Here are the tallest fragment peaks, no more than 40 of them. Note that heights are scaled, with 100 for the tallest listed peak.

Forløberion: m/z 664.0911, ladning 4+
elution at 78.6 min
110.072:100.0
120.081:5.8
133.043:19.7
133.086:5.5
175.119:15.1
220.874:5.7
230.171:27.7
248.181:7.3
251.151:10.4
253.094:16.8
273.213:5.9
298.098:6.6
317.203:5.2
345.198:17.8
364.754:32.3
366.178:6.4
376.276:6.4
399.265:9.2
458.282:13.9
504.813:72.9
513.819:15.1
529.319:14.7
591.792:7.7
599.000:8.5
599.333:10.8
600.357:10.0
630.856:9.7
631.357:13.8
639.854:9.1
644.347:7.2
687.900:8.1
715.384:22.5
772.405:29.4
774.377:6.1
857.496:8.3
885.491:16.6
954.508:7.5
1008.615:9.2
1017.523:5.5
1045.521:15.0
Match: [TMT6plex]-DIAADGLC[Carbamidomethyl]HLHDPNS[Phospho]PVK[TMT6plex]R (secure)
Modified residues: a TMT 6/10/11-plex tag on the N-terminus, carbamidomethylation on C8, phosphorylation on S15 and a TMT 6/10/11-plex tag on K18
Chemical formula: C105[13C]8H184N31[15N]2O36PS
Calculated mass: 2652.3249 Da
Explained intensity: 84%
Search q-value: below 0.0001
Protein match: Nucleic acid dioxygenase ALKBH1 (Alkbh1, P0CB42)
Residues: 364-382
Taxon: Mus musculus
Residues the ladder does not order: L10-D12, P13-S15, P16-K18
Interpreted peaks: 175.119 = y1, 364.754 = y4^2+, 345.198 = b1, 458.282 = b2, 529.319 = b3, 600.357 = b4, 715.384 = b5, 772.405 = b6, 885.491 = b7, 1045.521 = b8, 591.792 = b9^2+, 774.377 = b12^2+, 399.265 = y5-H3PO4^2+, 1008.615 = y7-H3PO4, 504.813 = y7-H3PO4^2+, 630.856 = y9-H3PO4^2+, 317.203 = a1, 857.496 = a7, 1017.523 = a8, 251.151 = HL internal, 253.094 = HD internal, 298.098 = C[Carbamidomethyl]H internal, 366.178 = LHD internal, 110.072 = imm H, 133.043 = imm C(cam), 230.171 = tag ion, 631.357 = y9-H3PO4^2+ iso1

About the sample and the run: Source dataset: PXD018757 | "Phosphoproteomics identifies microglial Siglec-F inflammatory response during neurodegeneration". The sample derives from Mus musculus. Sample details: method: TMT labelled, phosphopeptide enrichment, LC-MS/MS. The protein sample was treated with trypsin for digestion. The method of fragmentation was HCD.